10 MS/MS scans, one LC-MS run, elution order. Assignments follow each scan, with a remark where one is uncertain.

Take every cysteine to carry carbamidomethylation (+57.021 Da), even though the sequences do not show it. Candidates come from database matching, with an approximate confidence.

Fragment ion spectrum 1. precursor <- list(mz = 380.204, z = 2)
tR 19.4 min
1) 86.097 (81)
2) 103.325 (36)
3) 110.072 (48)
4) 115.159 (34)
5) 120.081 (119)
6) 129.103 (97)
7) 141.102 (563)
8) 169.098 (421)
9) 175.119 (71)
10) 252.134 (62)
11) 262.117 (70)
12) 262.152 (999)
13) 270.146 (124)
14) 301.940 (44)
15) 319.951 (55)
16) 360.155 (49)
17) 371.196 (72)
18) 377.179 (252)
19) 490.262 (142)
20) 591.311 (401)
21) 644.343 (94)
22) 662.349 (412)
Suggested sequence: APSEISR
How sure: 0.75
Next best: none found
Assigned peaks: immonium L/I 86.10, a2 141.10, b2 169.10, y1 175.12, y2 262.15, parent-H2O++ 371.20, y5 591.31

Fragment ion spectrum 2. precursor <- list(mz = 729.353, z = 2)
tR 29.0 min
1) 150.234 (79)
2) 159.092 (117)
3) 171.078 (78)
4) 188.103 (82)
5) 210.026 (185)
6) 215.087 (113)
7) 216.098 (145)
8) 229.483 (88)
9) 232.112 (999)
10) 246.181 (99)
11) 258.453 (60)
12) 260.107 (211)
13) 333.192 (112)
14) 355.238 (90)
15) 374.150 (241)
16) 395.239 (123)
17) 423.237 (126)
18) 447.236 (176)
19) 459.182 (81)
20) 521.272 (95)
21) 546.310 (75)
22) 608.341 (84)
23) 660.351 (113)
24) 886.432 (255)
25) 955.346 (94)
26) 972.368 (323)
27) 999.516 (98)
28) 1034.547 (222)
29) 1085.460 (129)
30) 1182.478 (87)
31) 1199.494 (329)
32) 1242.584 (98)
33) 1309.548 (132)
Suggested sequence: NTNEIYDFNSLK
How sure: 0.90
Next best: none found
PTMs: none | Explained intensity: 14% | Bond coverage: 4 of 11
Assigned peaks: a2 188.10, b2 216.10, b4 459.18, y5 608.34, y7 886.43, y8 999.52

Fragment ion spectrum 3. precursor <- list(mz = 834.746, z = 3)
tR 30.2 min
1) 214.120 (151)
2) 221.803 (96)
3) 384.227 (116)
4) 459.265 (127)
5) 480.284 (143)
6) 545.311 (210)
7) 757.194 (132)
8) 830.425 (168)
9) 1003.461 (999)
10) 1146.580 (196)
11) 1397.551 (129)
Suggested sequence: GLVNIPCTDEEKSTQGLDGLAER
How sure: 0.60
Next best: none found
Assigned peaks: internal-VN 214.12, b4 384.23, b5-NH3 480.28, y5 545.31, y8 830.43, y18++ 1003.46, y11 1146.58

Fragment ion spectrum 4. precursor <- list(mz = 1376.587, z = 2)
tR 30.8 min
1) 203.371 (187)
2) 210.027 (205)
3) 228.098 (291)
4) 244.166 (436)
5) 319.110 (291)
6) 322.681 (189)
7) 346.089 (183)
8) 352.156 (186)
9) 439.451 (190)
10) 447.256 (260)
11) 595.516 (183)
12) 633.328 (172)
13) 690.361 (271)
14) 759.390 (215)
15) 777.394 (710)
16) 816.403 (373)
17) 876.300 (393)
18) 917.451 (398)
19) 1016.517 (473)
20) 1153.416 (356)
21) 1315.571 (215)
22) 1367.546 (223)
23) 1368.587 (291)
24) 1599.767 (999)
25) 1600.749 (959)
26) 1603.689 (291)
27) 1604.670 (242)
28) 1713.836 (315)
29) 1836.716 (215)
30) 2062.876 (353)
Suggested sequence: [+42.0106]-MDDDKNDYNPEEEVVTGNWNTPK
How sure: 0.90
Next best: none found
PTMs: acetylation on the N-terminus | Explained intensity: 41% | Bond coverage: 8 of 22
Assigned peaks: y2 244.17, internal-DDD 346.09, y6 759.39, y7 816.40, b7 876.30, y8 917.45, y9 1016.52, b9 1153.42, y14 1599.77, y15 1713.84

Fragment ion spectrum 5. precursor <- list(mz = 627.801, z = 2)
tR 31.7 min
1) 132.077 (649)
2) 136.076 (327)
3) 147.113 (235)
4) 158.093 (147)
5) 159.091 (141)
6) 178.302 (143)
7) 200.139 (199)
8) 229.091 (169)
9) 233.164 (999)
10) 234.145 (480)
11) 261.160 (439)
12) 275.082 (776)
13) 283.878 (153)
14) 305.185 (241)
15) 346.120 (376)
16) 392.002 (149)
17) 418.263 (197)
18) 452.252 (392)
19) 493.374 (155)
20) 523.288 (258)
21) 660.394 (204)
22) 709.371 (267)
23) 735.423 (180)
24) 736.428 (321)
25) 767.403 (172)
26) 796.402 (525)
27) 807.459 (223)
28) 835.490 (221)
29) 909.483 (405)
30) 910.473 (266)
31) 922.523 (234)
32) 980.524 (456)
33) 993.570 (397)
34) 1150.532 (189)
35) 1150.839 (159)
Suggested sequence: NCALSWAFASK
How sure: 0.99
Next best: none found
PTMs: only the fixed ones | Explained intensity: 42% | Bond coverage: 9 of 10
Assigned peaks: y1 147.11, immonium W 159.09, y2 234.15, b2 275.08, y3 305.19, b3 346.12, y4 452.25, y5 523.29, y6 709.37, y7 796.40, y8 909.48, y9 980.52

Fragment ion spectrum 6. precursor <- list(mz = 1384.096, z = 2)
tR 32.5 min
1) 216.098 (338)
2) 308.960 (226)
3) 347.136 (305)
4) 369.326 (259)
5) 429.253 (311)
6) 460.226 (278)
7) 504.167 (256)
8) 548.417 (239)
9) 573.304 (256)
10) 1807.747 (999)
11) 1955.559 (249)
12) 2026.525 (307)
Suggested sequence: SQMILEEEPEENFEEDADEELNK
How sure: 0.60
Next best: none found
Assigned peaks: b2 216.10, b3 347.14, b4 460.23, b5 573.30, y15 1807.75

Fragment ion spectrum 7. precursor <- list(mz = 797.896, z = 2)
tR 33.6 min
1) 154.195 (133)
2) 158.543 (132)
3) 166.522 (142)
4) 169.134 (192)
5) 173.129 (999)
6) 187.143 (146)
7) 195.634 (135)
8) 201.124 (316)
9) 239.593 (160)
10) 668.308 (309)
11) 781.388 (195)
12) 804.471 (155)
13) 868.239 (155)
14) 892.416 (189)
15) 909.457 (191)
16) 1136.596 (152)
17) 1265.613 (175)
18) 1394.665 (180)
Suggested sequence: TVEENLQLFENMK
How sure: 0.99
Next best: none found
PTMs: none | Explained intensity: 67% | Bond coverage: 6 of 12
Assigned peaks: a2 173.13, b2 201.12, y5 668.31, y6 781.39, y7-NH3 892.42, y7 909.46, y9 1136.60, y10 1265.61, y11 1394.67

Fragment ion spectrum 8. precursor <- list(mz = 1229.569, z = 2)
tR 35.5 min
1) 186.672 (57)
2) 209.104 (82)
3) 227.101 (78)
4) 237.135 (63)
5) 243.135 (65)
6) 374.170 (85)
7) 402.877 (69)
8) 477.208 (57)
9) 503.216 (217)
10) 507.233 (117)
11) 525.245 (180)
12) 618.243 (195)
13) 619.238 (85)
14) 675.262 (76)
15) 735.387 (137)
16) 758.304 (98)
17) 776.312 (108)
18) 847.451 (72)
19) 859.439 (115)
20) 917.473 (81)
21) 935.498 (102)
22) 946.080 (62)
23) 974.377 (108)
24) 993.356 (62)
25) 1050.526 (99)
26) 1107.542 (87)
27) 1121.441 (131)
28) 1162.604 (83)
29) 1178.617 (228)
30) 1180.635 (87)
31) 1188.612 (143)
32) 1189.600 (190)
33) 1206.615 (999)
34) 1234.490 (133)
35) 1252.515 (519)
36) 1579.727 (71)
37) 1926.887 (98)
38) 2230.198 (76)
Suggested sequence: HATNTPISIDGVPEFEDGTSEEL
How sure: 0.90
Next best: none found
PTMs: none | Explained intensity: 66% | Bond coverage: 7 of 22
Assigned peaks: b2 209.10, y2-H2O 243.14, internal-PEF 374.17, internal-PEFE 503.22, b5-H2O 507.23, b5 525.25, internal-PEFED 618.24, internal-PEFEDG 675.26, b7 735.39, b9 935.50, b10 1050.53, b11 1107.54, a12 1178.62, b12-H2O 1188.61, b12-NH3 1189.60, b12 1206.62, y11 1252.52

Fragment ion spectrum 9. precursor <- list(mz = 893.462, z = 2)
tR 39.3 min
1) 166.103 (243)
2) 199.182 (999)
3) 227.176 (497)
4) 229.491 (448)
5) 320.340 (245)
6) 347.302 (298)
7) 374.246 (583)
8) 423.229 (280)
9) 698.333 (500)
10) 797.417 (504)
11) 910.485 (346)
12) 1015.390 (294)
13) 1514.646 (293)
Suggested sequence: LLFMEQNLVSSTFEK
How sure: 0.90
Next best: none found
PTMs: none | Explained intensity: 67% | Bond coverage: 6 of 14
Assigned peaks: a2 199.18, b2 227.18, b3 374.25, y3 423.23, y6 698.33, y7 797.42, y8 910.49

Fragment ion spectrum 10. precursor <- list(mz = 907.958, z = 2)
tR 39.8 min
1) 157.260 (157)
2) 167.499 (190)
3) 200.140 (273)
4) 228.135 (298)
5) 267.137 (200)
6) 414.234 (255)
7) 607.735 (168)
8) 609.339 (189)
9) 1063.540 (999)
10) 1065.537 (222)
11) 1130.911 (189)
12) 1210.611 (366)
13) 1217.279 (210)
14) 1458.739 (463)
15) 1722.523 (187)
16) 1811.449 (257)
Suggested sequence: NLETFFPVEESLYAR
How sure: 0.90
Next best: none found
PTMs: none | Explained intensity: 56% | Bond coverage: 5 of 14
Assigned peaks: a2 200.14, b2 228.14, y5 609.34, y9 1063.54, y10 1210.61, y12 1458.74

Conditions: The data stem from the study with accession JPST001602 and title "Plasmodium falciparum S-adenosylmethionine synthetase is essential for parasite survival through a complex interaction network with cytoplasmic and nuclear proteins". Sample conditions: organism: Plasmodium falciparum; strain: NF54; extract: streptavidin pull-down of biotinylated proteins; method: nanoLC-MS/MS Orbitrap Exploris 480 DDA positive mode. The peptides come from proteins digested with trypsin. Ion dissociation was performed by HCD.